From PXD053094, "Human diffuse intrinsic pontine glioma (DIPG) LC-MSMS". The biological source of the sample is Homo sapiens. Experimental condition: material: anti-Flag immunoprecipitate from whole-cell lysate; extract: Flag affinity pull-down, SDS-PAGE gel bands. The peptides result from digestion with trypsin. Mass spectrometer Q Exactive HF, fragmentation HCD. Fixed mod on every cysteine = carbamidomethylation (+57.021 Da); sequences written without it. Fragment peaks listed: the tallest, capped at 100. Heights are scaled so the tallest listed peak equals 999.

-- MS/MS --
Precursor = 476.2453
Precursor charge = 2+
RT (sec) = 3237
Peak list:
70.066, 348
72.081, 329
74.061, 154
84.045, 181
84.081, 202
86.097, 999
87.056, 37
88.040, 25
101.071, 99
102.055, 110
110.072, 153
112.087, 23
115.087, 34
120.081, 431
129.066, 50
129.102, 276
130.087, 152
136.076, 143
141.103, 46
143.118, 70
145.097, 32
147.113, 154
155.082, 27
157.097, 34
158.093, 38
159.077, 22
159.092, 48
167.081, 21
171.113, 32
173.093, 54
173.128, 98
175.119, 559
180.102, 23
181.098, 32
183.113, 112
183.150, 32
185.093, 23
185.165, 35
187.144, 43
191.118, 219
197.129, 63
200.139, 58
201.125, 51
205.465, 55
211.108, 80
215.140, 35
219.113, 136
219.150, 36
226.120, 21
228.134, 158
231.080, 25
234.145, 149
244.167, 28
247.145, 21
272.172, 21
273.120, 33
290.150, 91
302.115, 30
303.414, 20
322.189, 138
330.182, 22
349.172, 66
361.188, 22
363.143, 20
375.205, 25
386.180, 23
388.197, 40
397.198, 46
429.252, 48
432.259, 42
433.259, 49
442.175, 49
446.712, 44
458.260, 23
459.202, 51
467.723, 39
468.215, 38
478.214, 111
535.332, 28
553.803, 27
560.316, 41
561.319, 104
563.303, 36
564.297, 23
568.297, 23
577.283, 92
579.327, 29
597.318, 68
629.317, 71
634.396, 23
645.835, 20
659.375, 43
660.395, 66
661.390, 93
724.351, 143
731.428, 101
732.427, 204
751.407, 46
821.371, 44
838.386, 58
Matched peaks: y1 = 147.113, y2 = 234.145, y3 = 349.172, y4 = 478.214, y5 = 577.283, y6 = 724.351, b2 = 228.134, b3 = 375.205, y1-H2O = 129.102, y1-NH3 = 130.087, y7-NH3 = 821.371, b2-NH3 = 211.108, a2 = 200.139, internal-NFV = 361.188, immonium V = 72.081, immonium E-H2O = 84.045, immonium K-NH3 = 84.081, immonium L/I = 86.097, immonium N = 87.056, immonium D = 88.040, immonium E = 102.055, immonium F = 120.081
Shortlist:
1) LNFVEDSK - very high
PTMs: none
Calculated monoisotopic mass: 950.4709 Da
Precursor error: +5.4 ppm
From protein: Guanine nucleotide exchange protein SMCR8 (SMCR8, Q8TEV9)
Position in protein: 115-122
Precursor neutral mass: 950.476 Da
Residues the ladder does not order: L1-N2